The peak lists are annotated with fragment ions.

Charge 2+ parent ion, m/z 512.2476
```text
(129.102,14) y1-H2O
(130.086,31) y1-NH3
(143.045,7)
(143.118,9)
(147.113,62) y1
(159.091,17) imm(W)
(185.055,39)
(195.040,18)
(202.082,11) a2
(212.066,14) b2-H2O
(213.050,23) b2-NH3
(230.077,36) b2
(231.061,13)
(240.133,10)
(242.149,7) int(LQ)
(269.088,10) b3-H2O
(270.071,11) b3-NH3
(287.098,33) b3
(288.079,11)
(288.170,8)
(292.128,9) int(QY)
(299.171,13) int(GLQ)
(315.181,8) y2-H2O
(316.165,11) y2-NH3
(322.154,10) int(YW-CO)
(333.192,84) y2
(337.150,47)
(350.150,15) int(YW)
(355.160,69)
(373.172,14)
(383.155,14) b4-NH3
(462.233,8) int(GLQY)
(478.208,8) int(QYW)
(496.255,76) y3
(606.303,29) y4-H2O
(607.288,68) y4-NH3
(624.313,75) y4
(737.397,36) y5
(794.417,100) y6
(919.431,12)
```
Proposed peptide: DNGLQYWK (confident)
Modifications: none
Mass error: -1.5 ppm
Taxon: Homo sapiens
Observed mass: 1022.481 Da

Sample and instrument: This one is from Homo sapiens. Protease used: trypsin. How were the ions fragmented? By HCD.